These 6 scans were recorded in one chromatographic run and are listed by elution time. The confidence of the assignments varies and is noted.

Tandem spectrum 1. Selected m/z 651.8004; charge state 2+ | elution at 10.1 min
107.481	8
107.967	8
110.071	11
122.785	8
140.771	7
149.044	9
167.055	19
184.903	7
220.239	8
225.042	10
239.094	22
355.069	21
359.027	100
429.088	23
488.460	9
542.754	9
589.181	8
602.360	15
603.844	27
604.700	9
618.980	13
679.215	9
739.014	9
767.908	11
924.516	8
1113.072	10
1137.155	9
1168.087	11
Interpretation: none found

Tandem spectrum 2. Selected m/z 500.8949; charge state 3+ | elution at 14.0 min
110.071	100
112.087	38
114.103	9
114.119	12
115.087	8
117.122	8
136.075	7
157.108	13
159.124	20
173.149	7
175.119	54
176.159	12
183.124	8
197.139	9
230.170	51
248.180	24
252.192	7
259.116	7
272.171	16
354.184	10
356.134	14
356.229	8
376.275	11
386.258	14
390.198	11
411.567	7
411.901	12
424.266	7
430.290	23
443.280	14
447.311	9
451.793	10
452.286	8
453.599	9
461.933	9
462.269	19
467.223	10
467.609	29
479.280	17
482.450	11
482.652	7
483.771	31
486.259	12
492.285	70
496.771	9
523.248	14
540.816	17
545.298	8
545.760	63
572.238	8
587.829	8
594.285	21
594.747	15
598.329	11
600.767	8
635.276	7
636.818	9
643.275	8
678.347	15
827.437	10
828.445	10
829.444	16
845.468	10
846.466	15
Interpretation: none found

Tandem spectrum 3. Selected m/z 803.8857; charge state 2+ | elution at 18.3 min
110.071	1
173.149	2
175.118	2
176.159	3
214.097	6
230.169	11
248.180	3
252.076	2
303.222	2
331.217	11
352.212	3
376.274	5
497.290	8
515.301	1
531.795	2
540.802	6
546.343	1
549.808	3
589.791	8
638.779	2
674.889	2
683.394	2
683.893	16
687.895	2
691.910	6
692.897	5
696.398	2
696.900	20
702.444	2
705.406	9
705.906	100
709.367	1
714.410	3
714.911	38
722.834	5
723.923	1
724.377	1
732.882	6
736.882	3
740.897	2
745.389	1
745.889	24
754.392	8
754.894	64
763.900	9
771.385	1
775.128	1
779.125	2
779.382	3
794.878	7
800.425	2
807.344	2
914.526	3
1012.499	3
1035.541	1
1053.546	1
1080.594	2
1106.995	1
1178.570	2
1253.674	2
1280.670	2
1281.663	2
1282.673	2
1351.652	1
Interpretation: none found

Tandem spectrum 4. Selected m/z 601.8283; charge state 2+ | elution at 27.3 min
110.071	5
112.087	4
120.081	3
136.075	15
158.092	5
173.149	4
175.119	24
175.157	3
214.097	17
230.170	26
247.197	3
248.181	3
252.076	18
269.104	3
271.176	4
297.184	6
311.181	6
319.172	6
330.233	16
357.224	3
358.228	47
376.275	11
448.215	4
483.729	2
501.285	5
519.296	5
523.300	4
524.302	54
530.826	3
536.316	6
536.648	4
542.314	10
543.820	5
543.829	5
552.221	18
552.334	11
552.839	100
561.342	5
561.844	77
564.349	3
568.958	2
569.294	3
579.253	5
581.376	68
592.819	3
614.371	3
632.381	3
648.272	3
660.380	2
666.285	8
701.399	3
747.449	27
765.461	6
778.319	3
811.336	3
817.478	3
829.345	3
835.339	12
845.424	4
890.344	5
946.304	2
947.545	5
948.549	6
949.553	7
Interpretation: (+229.16)-QPS(+79.97)PPVLR (confidence 70%)
Identified fragments:
  112.087 imm(R-NH3)
  158.092 y1-NH3+
  175.119 y1+
  230.170 tag ion
  271.176 y2-NH3+
  330.233 a1+
  358.228 b1+
  524.302 b3-H3PO4+
  552.839 p-H3PO4++
  564.349 y5-NH3+
  581.376 y5+
  592.819 p-H2O++
  747.449 y7-H3PO4+
  817.478 b6-H3PO4+
  845.424 y7+

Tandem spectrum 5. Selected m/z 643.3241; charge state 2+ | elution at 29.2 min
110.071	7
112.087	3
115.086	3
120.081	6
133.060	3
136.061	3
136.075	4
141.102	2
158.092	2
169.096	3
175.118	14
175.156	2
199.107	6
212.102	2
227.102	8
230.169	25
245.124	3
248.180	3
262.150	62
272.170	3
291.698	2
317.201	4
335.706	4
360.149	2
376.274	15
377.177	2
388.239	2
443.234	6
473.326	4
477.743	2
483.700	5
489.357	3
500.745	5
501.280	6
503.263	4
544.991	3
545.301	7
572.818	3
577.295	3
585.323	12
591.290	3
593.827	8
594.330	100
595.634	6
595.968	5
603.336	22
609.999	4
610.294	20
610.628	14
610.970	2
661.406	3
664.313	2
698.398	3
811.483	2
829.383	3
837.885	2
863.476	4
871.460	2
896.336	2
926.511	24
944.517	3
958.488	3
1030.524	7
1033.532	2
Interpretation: (+229.16)-SAGAS(+79.97)LLDSR (confidence 85%)
Identified fragments:
  112.087 imm(R-NH3)
  158.092 y1-NH3+
  175.118 y1+
  230.169 tag ion
  245.124 y2-NH3+
  262.150 y2+
  317.201 b1+
  360.149 y3-NH3+
  377.177 y3+
  388.239 b2+
  585.323 b5-H3PO4+
  594.330 p-H3PO4++
  698.398 b6-H3PO4+
  811.483 b7-H3PO4+
  871.460 y9-H3PO4+
  926.511 b8-H3PO4+

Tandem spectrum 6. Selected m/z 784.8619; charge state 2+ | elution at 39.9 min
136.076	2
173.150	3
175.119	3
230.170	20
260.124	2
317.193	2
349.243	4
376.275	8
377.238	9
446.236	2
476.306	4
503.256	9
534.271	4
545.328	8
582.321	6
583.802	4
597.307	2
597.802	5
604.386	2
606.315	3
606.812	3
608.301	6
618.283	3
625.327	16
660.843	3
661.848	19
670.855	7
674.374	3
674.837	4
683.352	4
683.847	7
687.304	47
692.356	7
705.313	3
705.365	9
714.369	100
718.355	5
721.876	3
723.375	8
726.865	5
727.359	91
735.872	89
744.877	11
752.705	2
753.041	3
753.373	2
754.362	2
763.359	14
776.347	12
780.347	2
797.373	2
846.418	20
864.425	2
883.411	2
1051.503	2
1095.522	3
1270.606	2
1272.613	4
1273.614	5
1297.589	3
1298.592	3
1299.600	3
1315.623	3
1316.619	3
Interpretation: none found

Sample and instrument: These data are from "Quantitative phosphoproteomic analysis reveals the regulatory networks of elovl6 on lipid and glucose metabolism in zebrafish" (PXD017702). Species: Danio rerio. Sample conditions: material: liver; extract: IMAC phosphopeptide enrichment; tmt mix: wild type and elovl6 knockout livers. Digest: trypsin. How were the spectra acquired? On Q Exactive Plus, using HCD.